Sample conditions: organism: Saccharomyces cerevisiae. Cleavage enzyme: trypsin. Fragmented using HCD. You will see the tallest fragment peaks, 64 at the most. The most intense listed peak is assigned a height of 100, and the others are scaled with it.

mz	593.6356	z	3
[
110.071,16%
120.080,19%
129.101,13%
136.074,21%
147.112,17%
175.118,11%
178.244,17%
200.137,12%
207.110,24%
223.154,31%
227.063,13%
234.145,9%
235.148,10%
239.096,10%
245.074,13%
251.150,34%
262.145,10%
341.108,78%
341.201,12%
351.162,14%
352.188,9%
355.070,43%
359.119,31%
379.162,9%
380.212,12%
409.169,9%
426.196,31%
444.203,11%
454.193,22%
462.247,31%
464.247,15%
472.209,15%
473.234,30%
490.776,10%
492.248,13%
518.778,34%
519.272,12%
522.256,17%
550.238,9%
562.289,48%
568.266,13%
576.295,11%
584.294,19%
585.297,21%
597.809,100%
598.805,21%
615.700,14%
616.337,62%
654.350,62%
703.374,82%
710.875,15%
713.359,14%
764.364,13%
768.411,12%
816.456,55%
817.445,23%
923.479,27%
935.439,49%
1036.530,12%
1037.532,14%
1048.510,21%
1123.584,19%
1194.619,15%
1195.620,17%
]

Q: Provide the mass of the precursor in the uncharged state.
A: With 1.00728 as the proton mass, (m/z − 1.00728) × 3 = 1777.885 Da.

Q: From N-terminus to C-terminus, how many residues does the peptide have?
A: It contains 16 residues.

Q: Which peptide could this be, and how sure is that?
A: EDNLIASGYLSPEKSR 0.99

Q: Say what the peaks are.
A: Y immonium = 136.07, y1 = 175.12, b2-H2O = 227.06, b2 = 245.07, b3-H2O = 341.11, y6^2 = 352.19, b3 = 359.12, internal ASGY = 379.16, b4-H2O = 454.19, b4 = 472.21, y9^2 = 518.78, y10^2 = 562.29, b5-NH3 = 568.27, b5 = 585.30, y11^2 = 597.81, y5 = 616.34, y12^2 = 654.35, y6 = 703.37, y7 = 816.46, y9 = 1036.53, y9 13C = 1037.53, y10 = 1123.58, y11 = 1194.62, y11 13C = 1195.62